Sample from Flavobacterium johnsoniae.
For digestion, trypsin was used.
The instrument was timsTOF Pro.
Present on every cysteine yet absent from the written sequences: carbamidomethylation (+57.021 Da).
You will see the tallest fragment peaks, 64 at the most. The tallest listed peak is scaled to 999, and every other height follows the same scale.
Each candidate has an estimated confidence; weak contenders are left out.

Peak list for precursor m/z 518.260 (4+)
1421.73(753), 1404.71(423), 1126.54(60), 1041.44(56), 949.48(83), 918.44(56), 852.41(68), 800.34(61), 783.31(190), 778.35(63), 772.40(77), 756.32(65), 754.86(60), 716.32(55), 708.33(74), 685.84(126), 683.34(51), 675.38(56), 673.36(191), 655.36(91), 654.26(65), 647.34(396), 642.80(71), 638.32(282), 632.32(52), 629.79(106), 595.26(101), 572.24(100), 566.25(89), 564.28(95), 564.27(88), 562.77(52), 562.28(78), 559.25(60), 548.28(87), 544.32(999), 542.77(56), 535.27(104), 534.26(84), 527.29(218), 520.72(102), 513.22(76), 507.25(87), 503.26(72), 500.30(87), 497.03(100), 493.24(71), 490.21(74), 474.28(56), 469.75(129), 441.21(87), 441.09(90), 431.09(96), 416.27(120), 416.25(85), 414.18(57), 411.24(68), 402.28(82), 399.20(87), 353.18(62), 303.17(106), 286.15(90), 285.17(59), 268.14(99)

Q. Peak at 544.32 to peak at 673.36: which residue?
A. Gap: 129.04 | Match: glutamate (E) | Residue mass: 129.04

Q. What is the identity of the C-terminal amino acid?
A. R = arginine.

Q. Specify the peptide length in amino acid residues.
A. It contains 17 residues.

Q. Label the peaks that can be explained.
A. y2-H2O+ 285.17; y2-NH3+ 286.15; y2+ 303.17; y3+ 416.25; b8++ 469.75; y8-H2O++ 493.24; y4-NH3+ 527.29; b9++ 534.26; y4+ 544.32; b10++ 562.77; b11++ 642.80; y5-H2O+ 655.36; y5+ 673.36; y11-NH3++ 683.34; b13-H2O++ 754.86

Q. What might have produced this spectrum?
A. IMKEEGIHEGCIEQIQR, 0.99

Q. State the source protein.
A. Enoyl-[acyl-carrier-protein] reductase [NADH] (fabV, A5FE91), residues 293 to 309.